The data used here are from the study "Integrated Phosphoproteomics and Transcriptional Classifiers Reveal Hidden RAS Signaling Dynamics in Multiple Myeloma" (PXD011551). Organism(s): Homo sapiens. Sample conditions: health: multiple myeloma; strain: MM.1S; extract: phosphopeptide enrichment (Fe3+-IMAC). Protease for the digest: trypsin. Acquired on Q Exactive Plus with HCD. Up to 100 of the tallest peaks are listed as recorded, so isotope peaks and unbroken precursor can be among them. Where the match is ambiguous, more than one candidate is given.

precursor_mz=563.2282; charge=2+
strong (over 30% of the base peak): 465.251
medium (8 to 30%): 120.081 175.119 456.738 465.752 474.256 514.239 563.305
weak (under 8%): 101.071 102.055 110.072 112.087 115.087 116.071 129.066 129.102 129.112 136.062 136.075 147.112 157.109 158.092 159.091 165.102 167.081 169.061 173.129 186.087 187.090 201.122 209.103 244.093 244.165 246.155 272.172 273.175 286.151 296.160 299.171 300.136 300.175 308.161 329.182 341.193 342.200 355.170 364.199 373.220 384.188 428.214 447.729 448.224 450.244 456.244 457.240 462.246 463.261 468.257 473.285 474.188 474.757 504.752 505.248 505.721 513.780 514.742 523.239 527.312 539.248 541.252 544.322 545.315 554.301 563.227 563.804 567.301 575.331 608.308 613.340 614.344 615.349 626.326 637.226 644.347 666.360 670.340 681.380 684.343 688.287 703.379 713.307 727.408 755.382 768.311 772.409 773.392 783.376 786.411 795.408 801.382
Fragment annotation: 175.12 = y1 +R; 246.16 = y2 +A; 286.15 = b2 +RE; 713.31 = b5 +S(ph)LF; 157.11 = y1-H2O; 158.09 = y1-NH3; 462.25 = y4-H3PO4; 575.33 = y5-H3PO4; 355.17 = b3-H3PO4; 468.26 = b4-H3PO4; 308.16 = b5-H3PO4²⁺; 129.11 = a1; 514.24 = prec-H3PO4²⁺; 563.23 = prec²⁺; 102.06 = immonium E; 112.09 = immonium R-NH3; 120.08 = immonium F; 514.74 = prec-H3PO4²⁺+i
Peptide candidates:
  RES(ph)LFS(ph)AR (prob. 99%)
Calculated monoisotopic mass: 1124.4417 Da
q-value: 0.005
Residues whose order the peaks leave open: R1-E2, S3-F5